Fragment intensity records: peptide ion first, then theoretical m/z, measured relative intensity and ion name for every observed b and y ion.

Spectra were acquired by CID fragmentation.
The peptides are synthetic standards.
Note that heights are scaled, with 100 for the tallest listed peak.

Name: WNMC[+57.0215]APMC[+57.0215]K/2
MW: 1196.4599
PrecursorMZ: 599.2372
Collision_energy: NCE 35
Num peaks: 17
268.122 2 y4 2+
301.130 41 b2
307.143 9 y2
432.170 17 b3
438.184 6 y3
449.176 17 y7 2+
506.198 5 y8 2+
535.237 92 y4
592.201 14 b4
606.274 23 y5
663.238 25 b5
760.291 5 b6
766.304 61 y6
891.331 6 b7
897.345 100 y7
1011.388 14 y8
1051.362 11 b8

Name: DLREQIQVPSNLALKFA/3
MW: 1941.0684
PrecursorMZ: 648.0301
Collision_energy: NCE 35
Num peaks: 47
183.113 1 y3 2+
193.113 1 b3 2+
229.118 1 b2
237.123 11 y2
275.173 1 y5 2+
321.664 1 b5 2+
365.218 16 y3
378.206 2 b6 2+
385.219 2 b3
432.253 1 y8 2+
442.235 13 b7 2+
478.302 9 y4
480.779 30 y9 2+
491.769 36 b8 2+
514.262 2 b4
530.313 7 y10 2+
540.296 3 b9 2+
549.340 10 y5
583.812 4 b10 2+
594.343 8 y11 2+
640.833 1 b11 2+
642.321 1 b5
650.885 1 y12 2+
662.424 2 y6
697.375 11 b12 2+
732.894 15 b13 2+
755.405 5 b6
776.466 2 y7
779.435 1 y14 2+
789.436 41 b14 2+
853.483 100 b15 2+
857.486 2 y15 2+
863.499 2 y8
883.463 10 b7
927.018 21 b16 2+
960.551 40 y9
982.532 29 b8
1059.620 4 y10
1079.584 1 b9
1166.616 1 b10
1187.678 1 y11
1280.659 1 b11
1300.762 1 y12
1393.743 1 b12
1428.821 1 y13
1464.781 1 b13
1577.865 1 b14

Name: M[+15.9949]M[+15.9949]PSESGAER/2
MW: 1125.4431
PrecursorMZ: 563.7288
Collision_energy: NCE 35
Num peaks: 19
175.119 1 y1
295.078 24 b2
304.162 1 y2
375.199 1 y3
392.131 1 b3
416.693 7 y8 2+
432.220 3 y4
479.163 1 b4
490.211 3 y9 2+
519.252 9 y5
608.205 3 b5
648.295 4 y6
695.237 1 b6
735.327 2 y7
752.259 1 b7
823.296 1 b8
832.380 100 y8
952.339 1 b9
979.415 1 y9

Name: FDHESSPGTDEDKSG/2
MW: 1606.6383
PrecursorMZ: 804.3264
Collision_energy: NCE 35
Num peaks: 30
263.103 1 b2
291.166 7 y3
400.162 12 b3
406.193 7 y4
496.712 1 y10 2+
529.204 29 b4
535.236 12 y5
540.228 1 y11 2+
616.236 18 b5
650.263 10 y6
659.247 2 b12 2+
673.279 100 y13 2+
703.268 51 b6
723.294 13 b13 2+
730.792 6 y14 2+
751.310 8 y7
766.810 30 b14 2+
808.332 2 y8
857.342 3 b8
905.385 81 y9
958.390 10 b9
992.417 23 y10
1073.417 14 b10
1079.449 41 y11
1202.460 11 b11
1208.491 18 y12
1317.487 25 b12
1345.550 1 y13
1445.582 1 b13
1460.577 1 y14

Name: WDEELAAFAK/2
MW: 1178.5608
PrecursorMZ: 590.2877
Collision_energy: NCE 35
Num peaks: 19
218.150 11 y2
302.114 26 b2
365.218 38 y3
375.213 1 y7 2+
431.156 17 b3
436.255 47 y4
439.735 1 y8 2+
497.248 3 y9 2+
507.293 68 y5
560.199 16 b4
620.377 48 y6
673.283 13 b5
744.320 11 b6
749.419 40 y7
815.357 11 b7
878.462 100 y8
962.425 10 b8
993.489 23 y9
1033.463 7 b9

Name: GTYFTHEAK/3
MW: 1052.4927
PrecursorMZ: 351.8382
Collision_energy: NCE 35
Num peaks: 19
147.113 1 y1
159.076 11 b2
174.100 1 y3 2+
218.150 2 y2
242.629 1 y4 2+
293.153 2 y5 2+
322.140 1 b3
354.161 1 b6 2+
366.687 9 y6 2+
418.682 1 b7 2+
448.219 100 y7 2+
454.201 2 b8 2+
469.208 1 b4
484.251 1 y4
498.743 1 y8 2+
570.256 1 b5
585.299 1 y5
707.315 1 b6
732.367 1 y6

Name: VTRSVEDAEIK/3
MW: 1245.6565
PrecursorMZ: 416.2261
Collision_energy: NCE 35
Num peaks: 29
147.113 3 y1
201.123 8 b2
222.632 1 b4 2+
230.642 1 y4 2+
260.197 35 y2
272.166 10 b5 2+
288.155 5 y5 2+
336.687 24 b6 2+
352.677 3 y6 2+
357.224 2 b3
389.239 7 y3
394.201 14 b7 2+
402.211 1 y7 2+
429.719 2 b8 2+
444.257 8 b4
445.727 1 y8 2+
460.277 13 y4
494.241 13 b9 2+
523.777 45 y9 2+
543.325 18 b5
574.301 100 y10 2+
575.304 55 y5
672.367 7 b6
704.346 23 y6
787.394 4 b7
803.415 1 y7
858.432 3 b8
890.447 1 y8
987.474 1 b9

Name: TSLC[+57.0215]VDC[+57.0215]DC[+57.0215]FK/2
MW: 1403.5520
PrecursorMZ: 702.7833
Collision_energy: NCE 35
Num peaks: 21
294.181 6 y2
302.171 3 b3
365.138 1 y5 2+
454.212 10 y3
462.202 11 b4
472.186 7 y7 2+
552.201 26 y8 2+
561.270 18 b5
569.239 24 y4
608.743 100 y9 2+
652.259 20 y10 2+
676.297 36 b6
729.269 34 y5
836.328 4 b7
844.296 94 y6
943.365 55 y7
951.355 11 b8
1103.396 69 y8
1111.385 7 b9
1216.479 17 y9
1258.454 18 b10